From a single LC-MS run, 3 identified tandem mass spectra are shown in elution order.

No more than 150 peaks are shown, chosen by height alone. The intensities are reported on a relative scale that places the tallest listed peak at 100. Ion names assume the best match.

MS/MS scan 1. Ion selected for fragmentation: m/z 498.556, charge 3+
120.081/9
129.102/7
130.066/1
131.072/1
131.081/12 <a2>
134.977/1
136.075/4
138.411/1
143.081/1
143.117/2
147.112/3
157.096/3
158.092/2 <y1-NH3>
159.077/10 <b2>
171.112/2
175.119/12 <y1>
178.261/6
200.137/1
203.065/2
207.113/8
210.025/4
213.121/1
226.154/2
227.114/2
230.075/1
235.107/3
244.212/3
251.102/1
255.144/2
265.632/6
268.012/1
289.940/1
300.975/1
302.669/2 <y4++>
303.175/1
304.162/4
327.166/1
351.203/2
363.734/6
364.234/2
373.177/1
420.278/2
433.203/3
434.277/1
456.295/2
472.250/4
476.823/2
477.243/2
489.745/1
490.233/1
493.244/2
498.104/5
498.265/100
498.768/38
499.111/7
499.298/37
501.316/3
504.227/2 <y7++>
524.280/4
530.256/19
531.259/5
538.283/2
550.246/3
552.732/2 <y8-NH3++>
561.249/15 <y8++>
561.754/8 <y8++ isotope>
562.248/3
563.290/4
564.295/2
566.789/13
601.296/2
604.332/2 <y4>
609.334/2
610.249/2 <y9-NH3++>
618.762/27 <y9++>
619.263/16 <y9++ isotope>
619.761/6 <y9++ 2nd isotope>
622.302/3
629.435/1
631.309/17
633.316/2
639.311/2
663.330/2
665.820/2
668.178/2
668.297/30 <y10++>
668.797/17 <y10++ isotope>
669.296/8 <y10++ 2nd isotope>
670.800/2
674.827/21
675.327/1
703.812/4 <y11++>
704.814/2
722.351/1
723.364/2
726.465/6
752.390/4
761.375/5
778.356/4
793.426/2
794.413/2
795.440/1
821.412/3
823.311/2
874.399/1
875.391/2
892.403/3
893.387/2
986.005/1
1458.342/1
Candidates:
1) SAVDNC[Carbamidomethyl]QDSWRR	firm, 99%
Bonds covered: 7 of 11

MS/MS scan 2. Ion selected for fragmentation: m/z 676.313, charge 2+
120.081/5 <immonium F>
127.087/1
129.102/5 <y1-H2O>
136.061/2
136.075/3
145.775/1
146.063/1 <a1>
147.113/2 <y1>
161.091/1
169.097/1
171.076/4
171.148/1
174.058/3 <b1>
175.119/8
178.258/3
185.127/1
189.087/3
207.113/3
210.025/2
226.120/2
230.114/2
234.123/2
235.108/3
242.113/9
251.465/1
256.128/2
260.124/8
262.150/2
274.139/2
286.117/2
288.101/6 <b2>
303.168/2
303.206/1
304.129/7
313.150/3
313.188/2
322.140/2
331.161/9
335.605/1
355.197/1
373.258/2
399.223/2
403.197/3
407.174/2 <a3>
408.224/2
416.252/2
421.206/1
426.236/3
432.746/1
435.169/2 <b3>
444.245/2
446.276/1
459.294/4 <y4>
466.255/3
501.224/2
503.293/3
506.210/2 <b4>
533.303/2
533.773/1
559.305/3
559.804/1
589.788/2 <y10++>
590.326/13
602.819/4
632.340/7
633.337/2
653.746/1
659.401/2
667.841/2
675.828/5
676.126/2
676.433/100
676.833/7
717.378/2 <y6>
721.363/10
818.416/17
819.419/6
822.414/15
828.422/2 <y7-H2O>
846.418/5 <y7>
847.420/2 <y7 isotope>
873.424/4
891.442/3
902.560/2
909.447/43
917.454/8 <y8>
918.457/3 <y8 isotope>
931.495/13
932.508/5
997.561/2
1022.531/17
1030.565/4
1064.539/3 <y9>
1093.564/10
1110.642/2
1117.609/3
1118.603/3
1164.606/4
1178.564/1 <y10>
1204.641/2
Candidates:
1) [Acetyl]-MNFAEEEPSKK	good, 90%
Bonds covered: 7 of 10
Further peaks fit a co-eluting peptide: TSAALSTMGSAISR (2+), giving y1 175.119, b2 189.087, b3 260.124, y2 262.150, b4 331.161, b5 444.245, y5 533.303, y6 590.326, y7 721.363, y8 822.414, y9 909.447, y10 1022.531, y11 1093.564, y12 1164.606

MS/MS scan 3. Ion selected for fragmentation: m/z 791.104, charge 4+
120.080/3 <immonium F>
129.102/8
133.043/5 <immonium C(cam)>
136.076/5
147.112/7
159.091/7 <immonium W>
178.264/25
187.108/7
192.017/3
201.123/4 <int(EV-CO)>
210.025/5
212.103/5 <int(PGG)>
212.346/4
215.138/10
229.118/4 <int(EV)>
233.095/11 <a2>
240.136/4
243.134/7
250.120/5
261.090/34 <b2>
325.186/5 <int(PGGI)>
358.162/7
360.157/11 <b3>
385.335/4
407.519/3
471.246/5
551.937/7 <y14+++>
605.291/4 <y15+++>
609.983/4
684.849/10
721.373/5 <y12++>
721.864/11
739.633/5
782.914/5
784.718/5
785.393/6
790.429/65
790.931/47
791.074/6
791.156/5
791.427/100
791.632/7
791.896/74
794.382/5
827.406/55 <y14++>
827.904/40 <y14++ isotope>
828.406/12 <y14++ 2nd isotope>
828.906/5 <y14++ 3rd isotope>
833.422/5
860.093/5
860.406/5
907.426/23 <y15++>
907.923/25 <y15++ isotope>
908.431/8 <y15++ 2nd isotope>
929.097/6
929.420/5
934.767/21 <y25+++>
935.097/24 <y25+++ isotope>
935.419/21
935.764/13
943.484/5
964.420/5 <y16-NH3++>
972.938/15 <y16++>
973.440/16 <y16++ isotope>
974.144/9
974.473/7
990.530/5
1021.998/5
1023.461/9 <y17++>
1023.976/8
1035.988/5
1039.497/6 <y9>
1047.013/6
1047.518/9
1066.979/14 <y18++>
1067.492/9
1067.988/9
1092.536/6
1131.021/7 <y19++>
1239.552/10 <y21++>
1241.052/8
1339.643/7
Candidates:
1) MEVPGGIGC[Carbamidomethyl]QSTMC[Carbamidomethyl]PDVFRGPWGGIHC[Carbamidomethyl]R	good, 90%
Bonds covered: 11 of 27

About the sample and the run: Taxon: Mus musculus. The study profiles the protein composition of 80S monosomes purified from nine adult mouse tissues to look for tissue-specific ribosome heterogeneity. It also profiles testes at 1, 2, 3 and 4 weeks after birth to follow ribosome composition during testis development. Recorded for this sample: material: kidney; time: adult; extract: 80S ribosome (monosome) proteins. Enzyme: trypsin. The spectra come from Orbitrap Fusion Lumos, and fragmentation was by HCD.